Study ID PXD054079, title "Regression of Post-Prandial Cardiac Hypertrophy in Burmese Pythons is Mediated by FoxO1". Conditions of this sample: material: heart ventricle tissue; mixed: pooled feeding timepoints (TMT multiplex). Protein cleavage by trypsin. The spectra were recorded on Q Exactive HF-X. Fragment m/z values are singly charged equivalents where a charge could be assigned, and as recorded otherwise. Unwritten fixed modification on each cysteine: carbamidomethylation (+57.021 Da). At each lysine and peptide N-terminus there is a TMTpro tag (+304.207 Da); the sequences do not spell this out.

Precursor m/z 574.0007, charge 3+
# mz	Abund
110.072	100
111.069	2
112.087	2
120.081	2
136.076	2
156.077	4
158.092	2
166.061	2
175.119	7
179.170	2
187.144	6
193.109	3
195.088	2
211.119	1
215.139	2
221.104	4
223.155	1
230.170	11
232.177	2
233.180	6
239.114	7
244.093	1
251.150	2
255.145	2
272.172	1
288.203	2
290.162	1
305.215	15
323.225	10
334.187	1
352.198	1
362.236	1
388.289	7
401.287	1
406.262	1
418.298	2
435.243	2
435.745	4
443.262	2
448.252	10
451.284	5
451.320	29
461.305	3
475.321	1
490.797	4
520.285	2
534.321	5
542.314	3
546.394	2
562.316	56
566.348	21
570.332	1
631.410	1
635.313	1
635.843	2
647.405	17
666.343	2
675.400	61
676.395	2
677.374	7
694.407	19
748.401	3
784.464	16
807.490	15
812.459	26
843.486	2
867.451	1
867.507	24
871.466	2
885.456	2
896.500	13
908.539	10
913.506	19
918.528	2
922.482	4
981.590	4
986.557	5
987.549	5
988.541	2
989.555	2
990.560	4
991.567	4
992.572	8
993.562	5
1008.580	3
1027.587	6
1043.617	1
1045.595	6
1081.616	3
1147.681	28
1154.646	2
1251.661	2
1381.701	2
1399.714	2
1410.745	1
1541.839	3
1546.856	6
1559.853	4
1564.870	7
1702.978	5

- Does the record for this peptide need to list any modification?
  Negative.

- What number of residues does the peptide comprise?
  A total of 9 residues.

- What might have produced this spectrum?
  EQIHTLQDK (almost certain, 99%)

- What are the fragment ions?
  imm. H 110.07 | b3 675.40 | b2 562.32 | y1 451.32 | b4 812.46 | y2 566.35 | b5 913.51 | y3 694.41 | a3 647.41 | a4 784.46 | y4 807.49 | whole tag 305.22 | y5 908.54 | b5-H2O++ 448.25 | y3-NH3 677.37 | internal HT 239.11 | y6-H2O 1027.59 | internal TL-CO 187.14 | y6 1045.60 | a2 534.32 | internal HT-H2O 221.10 | b6-H2O 1008.58 | y3-H2O 676.40 | b8-H2O 1251.66 | internal IH 251.15 | internal TL 215.14 | b7 1154.65 | internal IHT-H2O 334.19 | a1 406.26 | internal QD 244.09 | internal HT-CO 211.12 | internal IHT 352.20 | internal IH-CO 223.16

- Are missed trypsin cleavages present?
  No missed sites.

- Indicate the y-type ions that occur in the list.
  y1, y2, y3, y4, y5 and y6.